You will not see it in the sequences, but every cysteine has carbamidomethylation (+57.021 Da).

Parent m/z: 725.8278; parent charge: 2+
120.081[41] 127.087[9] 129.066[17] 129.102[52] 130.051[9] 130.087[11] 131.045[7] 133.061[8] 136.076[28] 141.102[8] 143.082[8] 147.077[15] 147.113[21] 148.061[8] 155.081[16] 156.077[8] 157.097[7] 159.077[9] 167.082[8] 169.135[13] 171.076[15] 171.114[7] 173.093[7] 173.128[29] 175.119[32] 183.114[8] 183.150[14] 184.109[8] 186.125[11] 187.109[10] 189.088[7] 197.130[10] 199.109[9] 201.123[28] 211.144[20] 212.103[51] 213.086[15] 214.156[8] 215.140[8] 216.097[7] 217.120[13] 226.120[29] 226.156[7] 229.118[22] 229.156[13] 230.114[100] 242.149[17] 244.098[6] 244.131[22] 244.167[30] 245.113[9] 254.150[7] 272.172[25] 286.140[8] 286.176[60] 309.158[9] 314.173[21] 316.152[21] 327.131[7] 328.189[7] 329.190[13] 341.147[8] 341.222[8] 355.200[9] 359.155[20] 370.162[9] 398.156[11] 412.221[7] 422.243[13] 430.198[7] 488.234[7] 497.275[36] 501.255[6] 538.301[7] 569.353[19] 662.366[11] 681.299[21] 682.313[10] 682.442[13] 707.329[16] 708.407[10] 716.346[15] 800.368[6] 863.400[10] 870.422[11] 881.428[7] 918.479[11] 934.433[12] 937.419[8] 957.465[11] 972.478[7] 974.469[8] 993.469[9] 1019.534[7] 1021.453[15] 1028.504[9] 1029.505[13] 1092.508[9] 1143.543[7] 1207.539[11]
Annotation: 129.102: y1-H2O+ | 130.087: y1-NH3+ | 131.045: b1+ | 147.113: y1+ | 226.120: b2-H2O+ | 226.156: y2-H2O+ | 244.131: b2+ | 244.167: y2+ | 341.147: b3-H2O+ | 355.200: y3-H2O+ | 359.155: b3+ | 430.198: b4+ | 488.234: y4+ | 716.346: y6+ | 870.422: y8-CH4SO+ | 934.433: y8+ | 1021.453: y9+ | 1092.508: y10+ | 1207.539: y11+
Possible peptides:
* [+43.0058]-SLDASAM[+15.9949]DLDEPK, probability 0.80

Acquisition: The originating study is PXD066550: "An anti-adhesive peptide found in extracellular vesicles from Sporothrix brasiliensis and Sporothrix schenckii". Biological source: Sporothrix sp. Peptides were generated by digestion with trypsin. Note that the data were acquired on Orbitrap Exploris 480 with HCD fragmentation.